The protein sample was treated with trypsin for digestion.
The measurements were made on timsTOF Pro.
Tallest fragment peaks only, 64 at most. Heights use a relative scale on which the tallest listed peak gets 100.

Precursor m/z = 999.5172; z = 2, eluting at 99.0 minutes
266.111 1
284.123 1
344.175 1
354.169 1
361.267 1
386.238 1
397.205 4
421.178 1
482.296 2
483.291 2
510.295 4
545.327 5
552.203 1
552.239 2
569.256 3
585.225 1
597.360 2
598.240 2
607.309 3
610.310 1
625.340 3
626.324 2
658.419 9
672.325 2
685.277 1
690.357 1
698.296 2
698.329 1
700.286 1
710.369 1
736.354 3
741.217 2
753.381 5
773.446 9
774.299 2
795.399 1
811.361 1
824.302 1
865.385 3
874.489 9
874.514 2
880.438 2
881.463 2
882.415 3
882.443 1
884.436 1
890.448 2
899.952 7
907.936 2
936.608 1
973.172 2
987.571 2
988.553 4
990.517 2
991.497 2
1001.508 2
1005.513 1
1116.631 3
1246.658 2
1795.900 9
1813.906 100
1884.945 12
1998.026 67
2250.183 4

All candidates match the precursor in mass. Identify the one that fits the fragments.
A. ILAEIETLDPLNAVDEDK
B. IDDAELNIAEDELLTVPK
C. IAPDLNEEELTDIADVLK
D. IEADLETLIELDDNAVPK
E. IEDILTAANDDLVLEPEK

IAPDLNEEELTDIADVLK, choice C.

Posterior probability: 99%
Assigned peaks:
284.123	int. APD
397.205	b4
482.296	a5
510.295	b5
545.327	y5
569.256	int. PDLNE
607.309	b6-NH3
658.419	y6
698.296	int. PDLNEE
736.354	b7-NH3
753.381	b7
773.446	y7
865.385	b8-NH3
874.489	y8
882.415	b8
987.571	y9
990.517	prec-H2O++
1116.631	y10
1795.900	y16-H2O
1813.906	y16
1884.945	y17
1998.026	prec